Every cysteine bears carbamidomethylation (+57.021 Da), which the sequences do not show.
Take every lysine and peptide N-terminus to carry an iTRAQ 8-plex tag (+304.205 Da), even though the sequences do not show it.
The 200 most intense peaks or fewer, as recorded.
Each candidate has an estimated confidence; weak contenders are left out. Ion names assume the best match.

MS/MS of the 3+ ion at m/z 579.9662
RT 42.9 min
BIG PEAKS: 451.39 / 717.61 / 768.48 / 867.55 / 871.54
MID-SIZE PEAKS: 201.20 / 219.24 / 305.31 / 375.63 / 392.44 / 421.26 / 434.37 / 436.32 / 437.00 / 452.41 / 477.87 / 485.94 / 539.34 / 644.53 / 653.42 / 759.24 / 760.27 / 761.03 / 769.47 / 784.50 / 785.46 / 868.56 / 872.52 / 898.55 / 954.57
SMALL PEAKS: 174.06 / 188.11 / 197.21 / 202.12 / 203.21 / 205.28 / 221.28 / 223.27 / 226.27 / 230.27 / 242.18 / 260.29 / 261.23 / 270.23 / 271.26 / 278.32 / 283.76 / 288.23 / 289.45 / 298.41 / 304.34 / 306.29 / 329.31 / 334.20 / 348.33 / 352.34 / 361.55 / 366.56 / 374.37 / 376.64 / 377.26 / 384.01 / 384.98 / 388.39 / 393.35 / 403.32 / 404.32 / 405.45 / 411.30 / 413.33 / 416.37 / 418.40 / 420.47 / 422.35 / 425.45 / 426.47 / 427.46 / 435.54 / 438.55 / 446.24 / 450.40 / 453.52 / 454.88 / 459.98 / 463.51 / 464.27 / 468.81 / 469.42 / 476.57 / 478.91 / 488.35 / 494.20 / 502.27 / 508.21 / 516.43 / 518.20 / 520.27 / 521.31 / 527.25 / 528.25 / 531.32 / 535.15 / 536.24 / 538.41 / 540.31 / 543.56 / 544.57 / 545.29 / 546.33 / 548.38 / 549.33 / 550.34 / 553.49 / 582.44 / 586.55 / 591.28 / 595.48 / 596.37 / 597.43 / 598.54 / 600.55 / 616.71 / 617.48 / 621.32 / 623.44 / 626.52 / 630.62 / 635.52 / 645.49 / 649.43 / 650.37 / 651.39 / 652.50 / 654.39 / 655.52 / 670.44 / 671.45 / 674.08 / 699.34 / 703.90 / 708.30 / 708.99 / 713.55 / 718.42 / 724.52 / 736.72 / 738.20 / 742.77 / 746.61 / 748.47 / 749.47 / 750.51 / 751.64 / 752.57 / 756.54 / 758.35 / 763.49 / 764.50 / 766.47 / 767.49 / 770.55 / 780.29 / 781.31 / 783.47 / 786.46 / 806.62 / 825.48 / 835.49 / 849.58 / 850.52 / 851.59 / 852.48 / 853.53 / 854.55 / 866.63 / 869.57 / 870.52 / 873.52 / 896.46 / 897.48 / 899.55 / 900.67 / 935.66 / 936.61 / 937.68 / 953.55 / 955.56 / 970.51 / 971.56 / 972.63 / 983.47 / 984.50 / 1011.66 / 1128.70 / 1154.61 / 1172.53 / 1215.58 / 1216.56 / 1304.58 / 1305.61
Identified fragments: 451.39: y1 +K | 784.50: y3 +W(diox)D | 871.54: y4 +S | 436.32: y4 2+ | 970.51: y5 +V | 485.94: y5 2+ | 600.55: y8 2+ +GGD | 674.08: y9 2+ +F | 392.44: b1 +S | 539.34: b2 +F | 596.37: b3 +G | 653.42: b4 +G | 768.48: b5 +D | 384.98: b5 2+ | 867.55: b6 +V | 434.37: b6 2+ | 954.57: b7 +S | 477.87: b7 2+ | 644.53: b9 2+ +W(diox)D | 548.38: y2-H2O | 766.47: y3-H2O | 767.49: y3-NH3 | 853.53: y4-H2O | 468.81: b7-H2O 2+ | 635.52: b9-H2O 2+ or b4-H2O | 393.35: b1 iso1 | 452.41: y1 iso1 | 540.31: b2 iso1 | 597.43: b3 iso1 | 654.39: b4 iso1 | 769.47: b5 iso1 | 785.46: y3 iso1 | 868.56: b6 iso1 | 872.52: y4 iso1 | 955.56: b7 iso1
Leading candidate: SFGGDVSW(diox)DK
How sure: 90%
Runners-up: none found
Modifications: dioxidation on W8
Precursor mass error: -3.6 ppm
Matched intensity: 56%
Bonds covered: 8 of 9
Source protein: Pescadillo homolog (Pes1, Q3B8N8)
Residues: 348-357
Measured neutral mass: 1736.877 Da
Order taken from the database: W8-D9

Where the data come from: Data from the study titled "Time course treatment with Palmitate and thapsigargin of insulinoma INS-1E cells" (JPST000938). Sample source (organism): Rattus rattus. Sample conditions: material: INS-1E insulinoma cells; strain: INS-1E. The sample was digested using trypsin. The instrument was LTQ Orbitrap Velos, and the fragmentation method was CID. Fragment m/z values are accurate only to about 0.5.